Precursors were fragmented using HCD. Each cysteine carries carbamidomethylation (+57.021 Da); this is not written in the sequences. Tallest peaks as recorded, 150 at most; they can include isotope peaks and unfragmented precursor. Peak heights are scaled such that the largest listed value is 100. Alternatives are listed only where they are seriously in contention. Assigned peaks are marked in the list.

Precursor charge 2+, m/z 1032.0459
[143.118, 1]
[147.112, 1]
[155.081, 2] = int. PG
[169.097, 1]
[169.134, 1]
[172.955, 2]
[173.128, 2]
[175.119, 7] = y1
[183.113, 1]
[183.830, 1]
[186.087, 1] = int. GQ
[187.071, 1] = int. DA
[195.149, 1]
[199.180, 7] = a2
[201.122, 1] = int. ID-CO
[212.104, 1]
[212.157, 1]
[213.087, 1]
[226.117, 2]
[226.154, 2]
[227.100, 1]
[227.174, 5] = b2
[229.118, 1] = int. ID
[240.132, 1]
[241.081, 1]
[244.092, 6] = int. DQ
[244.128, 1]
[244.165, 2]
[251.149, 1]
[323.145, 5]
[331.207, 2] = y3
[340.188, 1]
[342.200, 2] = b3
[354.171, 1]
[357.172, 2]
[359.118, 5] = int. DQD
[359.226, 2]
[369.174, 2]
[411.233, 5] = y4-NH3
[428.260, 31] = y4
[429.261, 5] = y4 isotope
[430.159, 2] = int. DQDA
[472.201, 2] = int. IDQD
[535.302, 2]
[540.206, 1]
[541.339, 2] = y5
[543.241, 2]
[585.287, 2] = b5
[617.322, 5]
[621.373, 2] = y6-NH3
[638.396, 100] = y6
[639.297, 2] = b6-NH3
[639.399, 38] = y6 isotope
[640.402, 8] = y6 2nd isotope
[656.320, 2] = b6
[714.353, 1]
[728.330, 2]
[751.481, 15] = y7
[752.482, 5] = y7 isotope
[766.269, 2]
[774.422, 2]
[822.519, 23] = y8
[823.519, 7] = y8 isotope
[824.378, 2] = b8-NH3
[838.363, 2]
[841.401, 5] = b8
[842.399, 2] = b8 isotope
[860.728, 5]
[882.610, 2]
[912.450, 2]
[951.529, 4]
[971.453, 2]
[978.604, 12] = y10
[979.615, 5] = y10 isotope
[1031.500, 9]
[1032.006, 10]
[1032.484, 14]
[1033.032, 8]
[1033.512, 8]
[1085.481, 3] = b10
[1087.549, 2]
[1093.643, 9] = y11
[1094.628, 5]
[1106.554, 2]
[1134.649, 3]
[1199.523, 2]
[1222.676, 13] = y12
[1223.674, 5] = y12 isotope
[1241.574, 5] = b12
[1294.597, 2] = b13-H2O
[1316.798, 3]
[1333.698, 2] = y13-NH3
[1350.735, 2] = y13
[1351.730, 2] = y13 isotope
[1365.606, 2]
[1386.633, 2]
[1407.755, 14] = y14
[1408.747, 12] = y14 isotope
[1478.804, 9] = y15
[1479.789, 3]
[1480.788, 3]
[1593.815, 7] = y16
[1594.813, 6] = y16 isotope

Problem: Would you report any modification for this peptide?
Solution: The answer is no.

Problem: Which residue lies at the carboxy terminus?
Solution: The residue is arginine (R).

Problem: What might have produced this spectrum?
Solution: LIDQDAGQEDGVAIPLPGVR
Confidence in the match: confident, 99%

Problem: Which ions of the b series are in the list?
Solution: b2, b3, b5, b6, b8, b10 and b12.

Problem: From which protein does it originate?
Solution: Periodic tryptophan protein 2 homolog (PWP2, Q15269), residues 671 to 690.

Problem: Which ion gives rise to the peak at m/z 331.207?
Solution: Identity of m/z 331.207: y3 - the last 3 residues (GVR), charge 1+.

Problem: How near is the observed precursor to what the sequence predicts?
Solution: By calculation the m/z is 1032.0420, which means an error of +3.8 ppm.